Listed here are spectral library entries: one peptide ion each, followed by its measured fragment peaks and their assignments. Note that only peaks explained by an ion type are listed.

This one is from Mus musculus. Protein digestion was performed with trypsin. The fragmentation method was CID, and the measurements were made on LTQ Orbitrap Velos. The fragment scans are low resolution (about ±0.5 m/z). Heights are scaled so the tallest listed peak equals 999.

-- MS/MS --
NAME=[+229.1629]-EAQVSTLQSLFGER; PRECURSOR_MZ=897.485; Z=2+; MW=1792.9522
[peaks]
1137.56: 999 <y(10)>
558.33: 715 <b(3)>
888.76: 696 <prec-H2O++>
1435.74: 565 <y(13)>
1236.62: 563 <y(11)>
657.43: 560 <b(4)>
1138.51: 337 <y(10) M+1>
1364.59: 319 <y(12)>
1619.81: 306 <b(13)>
1086.67: 287 <b(8)>
1050.49: 270 <y(9)>
359.17: 269 <b(1)>
949.34: 245 <y(8)>
430.18: 228 <b(2)>
1436.80: 207 <y(13) M+1>
744.45: 206 <b(5)>
958.58: 203 <b(7)>
845.47: 201 <b(6)>
1433.70: 182 <b(11)>
559.31: 158 <b(3) M+1>
1286.62: 157 <b(10)>
836.37: 153 <y(7)>
1173.66: 150 <b(9)>
931.48: 149 <y(8)-H2O>
621.30: 120 <y(5)>
Probability: 0.99

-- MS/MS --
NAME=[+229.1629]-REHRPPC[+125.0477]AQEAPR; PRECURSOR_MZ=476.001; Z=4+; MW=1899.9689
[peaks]
520.34: 999 <b(10)+++>
343.24: 497 <y(3)>
544.06: 493 <b(11)+++>
255.18: 299 <y(2)-NH3>
780.04: 243 <b(10)++>
693.93: 242 <y(11)++>
454.24: 223 <y(4)-H2O>
272.21: 209 <y(2)>
651.44: 190 <b(8)++>
715.46: 131 <b(9)++>
547.35: 118 <y(9)++>
175.12: 113 <y(1)>
600.31: 112 <y(5)>
671.34: 97 <y(6)>
258.23: 78 <b(2)++>
815.39: 76 <b(11)++>
193.71: 61 <b(1)++>
Probability: 0.99

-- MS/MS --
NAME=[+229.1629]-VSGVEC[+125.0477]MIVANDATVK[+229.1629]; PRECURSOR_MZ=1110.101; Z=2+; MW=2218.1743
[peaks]
647.44: 999 <y(4)>
947.49: 859 <y(7)>
1173.54: 741 <b(8)>
1046.53: 693 <y(8)>
1272.57: 619 <b(9)>
948.45: 575 <y(7) M+1>
1572.70: 540 <b(12)>
1060.42: 486 <b(7)>
701.50: 443 <b(5)>
648.43: 411 <y(4) M+1>
876.46: 382 <y(6)>
376.24: 320 <y(1)>
1343.61: 300 <b(10)>
929.39: 296 <b(6)>
1032.46: 263 <a(7)>
572.39: 250 <b(4)>
1159.59: 248 <y(9)>
1518.71: 248 <y(11)>
1826.79: 245 <b(15)-NH3>
930.53: 224 <b(6) M+1>
473.26: 218 <b(3)>
475.44: 212 <y(2)>
702.45: 193 <b(5) M+1>
762.44: 177 <y(5)>
1290.74: 163 <y(10)>
1647.81: 155 <y(12)>
1458.73: 148 <b(11) M+1>
576.40: 147 <y(3)>
1890.76: 133 <y(15)>
1291.65: 133 <y(10) M+1>
1457.59: 133 <b(11)>
573.38: 106 <b(4) M+1>
Probability: 0.99

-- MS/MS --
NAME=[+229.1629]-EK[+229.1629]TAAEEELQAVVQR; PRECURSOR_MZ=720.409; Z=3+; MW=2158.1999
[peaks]
674.03: 999 <b(8)++>
830.17: 676 <b(11)++>
794.72: 642 <b(10)++>
609.53: 523 <b(7)++>
544.97: 475 <b(6)++>
879.67: 378 <b(12)++>
714.67: 376 <prec-H2O+++>
700.45: 373 <y(6)>
813.51: 264 <y(7)>
572.33: 226 <y(5)>
730.58: 215 <b(9)++>
444.94: 212 <b(4)++>
993.55: 172 <b(14)++>
1071.56: 164 <y(9)>
785.48: 120 <b(10)-H2O++>
359.15: 115 <b(1)>
501.37: 111 <y(4)>
942.52: 109 <y(8)>
480.26: 105 <b(5)++>
814.52: 98 <y(7) M+1>
573.46: 93 <y(5) M+1>
1072.54: 88 <y(9) M+1>
821.11: 81 <b(11)-H2O++>
701.44: 80 <y(6) M+1>
1200.63: 75 <y(10)>
699.33: 74 <b(2)-NH3>
409.09: 69 <b(3)++>
928.87: 65 <b(13)++>
Probability: 0.99